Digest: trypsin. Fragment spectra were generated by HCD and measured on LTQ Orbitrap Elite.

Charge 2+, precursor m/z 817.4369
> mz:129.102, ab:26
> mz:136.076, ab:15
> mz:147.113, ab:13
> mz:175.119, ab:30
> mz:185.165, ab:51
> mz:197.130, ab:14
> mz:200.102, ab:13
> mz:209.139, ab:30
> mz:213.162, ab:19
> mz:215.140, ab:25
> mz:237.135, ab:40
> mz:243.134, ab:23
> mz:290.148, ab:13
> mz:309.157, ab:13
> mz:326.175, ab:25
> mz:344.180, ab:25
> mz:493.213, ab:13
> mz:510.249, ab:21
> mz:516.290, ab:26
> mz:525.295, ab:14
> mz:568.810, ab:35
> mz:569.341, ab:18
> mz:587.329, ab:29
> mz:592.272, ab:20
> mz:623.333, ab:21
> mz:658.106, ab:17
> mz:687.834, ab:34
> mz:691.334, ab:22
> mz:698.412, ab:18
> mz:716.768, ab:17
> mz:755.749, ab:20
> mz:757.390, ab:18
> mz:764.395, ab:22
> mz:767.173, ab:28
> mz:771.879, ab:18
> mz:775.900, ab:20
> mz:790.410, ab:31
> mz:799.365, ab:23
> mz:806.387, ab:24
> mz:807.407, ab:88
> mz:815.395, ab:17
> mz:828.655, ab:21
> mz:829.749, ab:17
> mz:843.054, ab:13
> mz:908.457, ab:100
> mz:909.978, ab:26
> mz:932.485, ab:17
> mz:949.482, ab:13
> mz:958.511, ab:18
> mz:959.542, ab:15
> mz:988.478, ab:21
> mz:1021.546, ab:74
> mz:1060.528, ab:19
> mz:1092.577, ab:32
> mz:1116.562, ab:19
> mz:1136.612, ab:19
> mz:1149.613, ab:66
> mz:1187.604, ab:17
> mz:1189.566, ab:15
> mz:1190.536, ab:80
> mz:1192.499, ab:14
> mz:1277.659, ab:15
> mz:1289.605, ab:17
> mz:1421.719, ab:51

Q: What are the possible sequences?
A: VIGSQGALTGYAGGVQR
Confidence: confident, 99%
Next best: none

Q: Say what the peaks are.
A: 175.119 y1 | 516.290 y5 | 587.329 y6 | 807.407 y8 | 908.457 y9 | 1021.546 y10 | 1092.577 y11 | 1149.613 y12 | 1277.659 y13 | 1421.719 y15 | 213.162 b2 | 185.165 a2 | 136.076 immonium Y

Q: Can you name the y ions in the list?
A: y1, y5, y6, y8, y9, y10, y11, y12, y13 and y15.

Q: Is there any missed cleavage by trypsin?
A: Zero.